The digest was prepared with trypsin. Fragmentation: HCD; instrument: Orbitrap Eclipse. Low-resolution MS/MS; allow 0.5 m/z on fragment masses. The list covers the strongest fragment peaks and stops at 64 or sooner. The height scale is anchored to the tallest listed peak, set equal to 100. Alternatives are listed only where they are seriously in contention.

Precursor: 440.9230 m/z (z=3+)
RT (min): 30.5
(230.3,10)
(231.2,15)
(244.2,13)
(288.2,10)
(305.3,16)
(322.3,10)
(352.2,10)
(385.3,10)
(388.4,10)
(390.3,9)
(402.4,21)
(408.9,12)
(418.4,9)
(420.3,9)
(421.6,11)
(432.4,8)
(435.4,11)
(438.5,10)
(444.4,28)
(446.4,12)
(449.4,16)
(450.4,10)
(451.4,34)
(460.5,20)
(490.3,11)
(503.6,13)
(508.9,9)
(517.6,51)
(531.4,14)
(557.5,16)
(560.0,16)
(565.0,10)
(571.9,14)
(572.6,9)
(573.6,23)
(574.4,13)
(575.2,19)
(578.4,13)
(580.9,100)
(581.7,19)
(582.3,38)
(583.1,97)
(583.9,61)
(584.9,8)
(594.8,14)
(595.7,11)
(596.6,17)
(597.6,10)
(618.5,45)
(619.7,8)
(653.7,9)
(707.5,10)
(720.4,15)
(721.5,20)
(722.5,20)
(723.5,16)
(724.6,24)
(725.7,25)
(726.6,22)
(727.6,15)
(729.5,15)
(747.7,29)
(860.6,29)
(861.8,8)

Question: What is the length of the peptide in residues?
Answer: 8 residues.

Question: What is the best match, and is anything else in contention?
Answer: [TMTpro]-RIESENLR (very strong, 99%)

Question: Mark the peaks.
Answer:
* 288.2 = y2 or b2(2+)
* 402.4 = y3
* 435.4 = p-H2O(3+)
* 451.4 = b5-H2O(2+)
* 460.5 = b5(2+)
* 517.6 = b6(2+)
* 531.4 = y4
* 618.5 = y5
* 619.7 = y5 iso1
* 747.7 = y6
* 860.6 = y7
* 861.8 = y7 iso1